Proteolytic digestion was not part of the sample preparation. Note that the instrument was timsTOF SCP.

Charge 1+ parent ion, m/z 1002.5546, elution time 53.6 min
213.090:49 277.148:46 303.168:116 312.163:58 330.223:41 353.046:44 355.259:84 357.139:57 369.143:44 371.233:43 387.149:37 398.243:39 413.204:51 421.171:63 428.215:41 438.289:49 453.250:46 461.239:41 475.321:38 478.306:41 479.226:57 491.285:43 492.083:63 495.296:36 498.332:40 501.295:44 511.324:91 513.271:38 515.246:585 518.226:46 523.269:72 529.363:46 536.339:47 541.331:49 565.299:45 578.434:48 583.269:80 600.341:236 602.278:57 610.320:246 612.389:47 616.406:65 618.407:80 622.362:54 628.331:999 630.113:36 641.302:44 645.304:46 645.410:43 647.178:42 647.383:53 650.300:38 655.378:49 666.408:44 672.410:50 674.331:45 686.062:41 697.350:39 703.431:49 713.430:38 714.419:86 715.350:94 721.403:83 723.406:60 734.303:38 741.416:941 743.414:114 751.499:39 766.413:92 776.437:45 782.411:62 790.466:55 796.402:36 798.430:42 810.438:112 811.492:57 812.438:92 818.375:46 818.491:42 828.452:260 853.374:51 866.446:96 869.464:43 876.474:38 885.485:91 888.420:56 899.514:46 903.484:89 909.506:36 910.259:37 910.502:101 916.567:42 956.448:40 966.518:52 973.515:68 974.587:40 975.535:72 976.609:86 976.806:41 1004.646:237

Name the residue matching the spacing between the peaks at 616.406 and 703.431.
They sit 87.025 apart, and that matches serine (S) (residue mass 87.032).

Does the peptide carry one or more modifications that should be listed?
No reportable modification.

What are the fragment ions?
- y6+, 616.41
- y7+ +S, 703.43
- y8+ +S, 790.47
- b2+ +PD, 213.09
- b4+ +SS, 387.15
- b5+ +K, 515.25
- b6+ +L, 628.33
- b7+ +L, 741.42
- b8+ +S, 828.45
- b9+ +G, 885.49
- b6-H2O+, 610.32
- b7-H2O+, 723.41
- b8-H2O+, 810.44
- a6+, 600.34
- a7+, 713.43
- internal SSK, 303.17
- internal LLSG, 371.23

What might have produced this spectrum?
1) PDSSKLLSGV - almost certain, 99%